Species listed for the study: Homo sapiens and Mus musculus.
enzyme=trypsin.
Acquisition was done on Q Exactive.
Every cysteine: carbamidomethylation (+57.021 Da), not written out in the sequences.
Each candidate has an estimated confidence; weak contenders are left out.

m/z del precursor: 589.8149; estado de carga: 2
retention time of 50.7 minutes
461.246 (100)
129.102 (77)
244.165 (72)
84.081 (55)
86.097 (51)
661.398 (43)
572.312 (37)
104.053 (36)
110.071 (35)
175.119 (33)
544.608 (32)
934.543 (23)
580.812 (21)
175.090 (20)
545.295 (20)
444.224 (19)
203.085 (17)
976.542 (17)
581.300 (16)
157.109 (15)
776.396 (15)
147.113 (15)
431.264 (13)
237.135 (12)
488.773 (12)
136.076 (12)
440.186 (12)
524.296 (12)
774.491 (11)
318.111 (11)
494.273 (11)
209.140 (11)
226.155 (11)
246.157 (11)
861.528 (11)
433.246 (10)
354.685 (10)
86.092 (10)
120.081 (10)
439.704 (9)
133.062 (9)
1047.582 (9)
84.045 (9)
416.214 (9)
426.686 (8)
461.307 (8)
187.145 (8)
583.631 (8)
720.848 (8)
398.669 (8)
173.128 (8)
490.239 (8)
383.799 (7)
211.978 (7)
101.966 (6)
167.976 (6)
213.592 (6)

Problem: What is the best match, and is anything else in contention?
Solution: MADSLASKVTR
Reliability: very high

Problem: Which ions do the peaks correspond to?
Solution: immonium K-NH3 84.081, immonium L/I 86.097, immonium M 104.053, y1-H2O 157.109, a2 175.090, y1 175.119, b2 203.085, b3 318.111, y8++ 431.264, y9++ 488.773, y10++ 524.296, p-H2O++ 580.812, p-NH3++ 581.300, y6 661.398, y7 774.491, y8 861.528, y9 976.542, y10 1047.582